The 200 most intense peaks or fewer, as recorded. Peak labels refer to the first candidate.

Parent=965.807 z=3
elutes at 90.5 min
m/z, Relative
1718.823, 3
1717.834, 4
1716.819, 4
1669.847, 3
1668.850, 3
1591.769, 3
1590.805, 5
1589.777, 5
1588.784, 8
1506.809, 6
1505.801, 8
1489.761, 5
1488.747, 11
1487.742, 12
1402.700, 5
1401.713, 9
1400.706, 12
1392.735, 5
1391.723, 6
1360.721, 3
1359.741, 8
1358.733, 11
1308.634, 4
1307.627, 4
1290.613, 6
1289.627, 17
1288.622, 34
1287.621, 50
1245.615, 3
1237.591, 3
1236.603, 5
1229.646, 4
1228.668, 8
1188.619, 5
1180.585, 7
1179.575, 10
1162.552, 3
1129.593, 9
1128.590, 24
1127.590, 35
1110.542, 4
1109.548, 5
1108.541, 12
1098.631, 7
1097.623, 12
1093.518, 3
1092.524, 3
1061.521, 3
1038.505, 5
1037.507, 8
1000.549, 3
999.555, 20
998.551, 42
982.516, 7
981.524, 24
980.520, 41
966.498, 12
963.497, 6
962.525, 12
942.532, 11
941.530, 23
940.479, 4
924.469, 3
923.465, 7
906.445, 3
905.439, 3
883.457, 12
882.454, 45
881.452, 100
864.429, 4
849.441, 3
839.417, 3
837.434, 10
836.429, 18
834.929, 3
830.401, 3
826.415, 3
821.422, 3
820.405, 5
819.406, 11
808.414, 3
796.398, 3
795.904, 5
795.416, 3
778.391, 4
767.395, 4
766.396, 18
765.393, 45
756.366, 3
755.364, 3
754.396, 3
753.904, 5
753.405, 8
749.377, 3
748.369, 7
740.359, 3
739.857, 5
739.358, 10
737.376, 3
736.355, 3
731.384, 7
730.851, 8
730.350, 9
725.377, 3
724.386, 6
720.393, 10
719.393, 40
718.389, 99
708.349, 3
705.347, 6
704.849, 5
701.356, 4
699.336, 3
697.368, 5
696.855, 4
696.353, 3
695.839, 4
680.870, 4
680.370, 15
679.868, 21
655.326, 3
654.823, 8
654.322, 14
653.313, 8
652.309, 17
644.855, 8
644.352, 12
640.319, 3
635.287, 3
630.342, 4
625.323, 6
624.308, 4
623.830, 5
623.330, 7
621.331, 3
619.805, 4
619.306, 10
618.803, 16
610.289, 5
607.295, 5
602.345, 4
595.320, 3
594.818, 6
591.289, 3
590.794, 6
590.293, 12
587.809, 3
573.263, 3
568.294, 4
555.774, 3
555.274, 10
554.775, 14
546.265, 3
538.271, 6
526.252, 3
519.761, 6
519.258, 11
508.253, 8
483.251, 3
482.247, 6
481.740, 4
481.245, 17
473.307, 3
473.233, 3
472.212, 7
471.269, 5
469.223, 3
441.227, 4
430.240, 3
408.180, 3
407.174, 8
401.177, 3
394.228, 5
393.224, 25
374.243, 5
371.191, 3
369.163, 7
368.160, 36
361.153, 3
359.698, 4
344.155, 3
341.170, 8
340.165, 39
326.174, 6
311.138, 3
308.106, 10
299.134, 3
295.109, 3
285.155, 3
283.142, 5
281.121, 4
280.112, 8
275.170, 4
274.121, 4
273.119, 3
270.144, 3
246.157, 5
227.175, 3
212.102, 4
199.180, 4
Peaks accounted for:
  246.157 y2
  273.119 internal ASGG
  274.121 internal LC(+57.02)
  280.112 internal C(+57.02)F-CO
  285.155 internal LGN
  308.106 internal C(+57.02)F
  326.174 internal PLD
  340.165 a2
  341.170 a2 13C
  359.698 y6++
  361.153 internal SLC(+57.02)
  368.160 b2
  369.163 b2 13C
  393.224 y3
  394.228 y3 13C
  407.174 internal C(+57.02)FV
  408.180 internal C(+57.02)FV 13C
  441.227 y7++
  481.245 b3
  482.247 b3 13C
  483.251 b3 13C2
  508.253 y4
  538.271 b4
  621.331 y5
  635.287 b5-NH3
  652.309 b5
  653.313 b5 13C
  701.356 y6-NH3
  718.389 y6
  719.393 y6 13C
  720.393 y6 13C2
  748.369 b6-NH3
  749.377 b6-NH3 13C
  765.393 b6
  766.396 b6 13C
  767.395 b6 13C2
  819.406 b7-NH3
  820.405 b7-NH3 13C
  836.429 b7
  837.434 b7 13C
  864.429 y7-NH3
  881.452 y7
  882.454 y7 13C
  883.457 y7 13C2
  923.465 b8
  924.469 b8 13C
  963.497 y8-NH3
  980.520 y8
  981.524 y8 13C
  1037.507 b10
  1038.505 b10 13C
  1108.541 b11
  1109.548 b11 13C
  1127.590 y9
  1128.590 y9 13C
  1129.593 y9 13C2
  1162.552 b12-NH3
  1179.575 b12
  1180.585 b12 13C
  1236.603 b13
  1287.621 y10
  1288.622 y10 13C
  1289.627 y10 13C2
  1290.613 b14-NH3
  1307.627 b14
  1308.634 b14 13C
  1400.706 y11
  1401.713 y11 13C
  1487.742 y12
  1488.747 y12 13C
  1489.761 y12 13C2
  1588.784 y13
  1589.777 y13 13C
  1590.805 b17-H2O
  1591.769 b17-NH3
Call: (+57.02)-YFLGNLASGGAAGATSLC(+57.02)FVYPLDFAR
Posterior probability: 0.55
Measured neutral mass: 2894.399 Da

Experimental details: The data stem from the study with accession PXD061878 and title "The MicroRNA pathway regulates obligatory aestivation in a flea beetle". The sample was taken from Psylliodes chrysocephalus. The proteins had been digested by trypsin. Instrument: Q Exactive, HCD.